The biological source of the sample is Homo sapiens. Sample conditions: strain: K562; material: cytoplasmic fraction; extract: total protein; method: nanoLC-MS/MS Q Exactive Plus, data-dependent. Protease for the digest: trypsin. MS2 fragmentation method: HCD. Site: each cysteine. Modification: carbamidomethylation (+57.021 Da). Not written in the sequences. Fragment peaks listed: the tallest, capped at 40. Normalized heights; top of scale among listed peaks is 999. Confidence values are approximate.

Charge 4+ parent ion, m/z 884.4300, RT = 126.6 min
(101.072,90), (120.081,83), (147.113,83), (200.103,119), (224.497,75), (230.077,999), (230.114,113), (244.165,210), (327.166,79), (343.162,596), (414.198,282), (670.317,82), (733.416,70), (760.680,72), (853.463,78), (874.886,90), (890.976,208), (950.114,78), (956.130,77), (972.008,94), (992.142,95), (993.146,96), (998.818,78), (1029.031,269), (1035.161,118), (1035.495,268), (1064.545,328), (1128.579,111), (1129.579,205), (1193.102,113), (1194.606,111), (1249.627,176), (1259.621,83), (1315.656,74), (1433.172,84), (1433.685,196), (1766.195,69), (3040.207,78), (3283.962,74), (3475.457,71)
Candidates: {"DNLAQQSFNMEQANYTIQSLKDTKTTVDAMK selected as M+1": 0.90}
Formula: C149H241N41O54S2; Explained intensity: 55%; From protein: Charged multivesicular body protein 5 (CHMP5, Q9NZZ3); Measured neutral mass: 3533.691 Da (M+1 peak)
Labelled peaks: imm Q (101.072) | imm F (120.081) | y1 (147.113) | internal AQ (200.103) | b2 (230.077) | b3 (343.162) | b4 (414.198) | b6 (670.317) | y17(2+) (972.008) | y18(2+) (1029.031) | y19(2+) (1064.545) | y20(2+) (1128.579) | y21(2+) (1193.102) | y22-H2O(2+) (1249.627)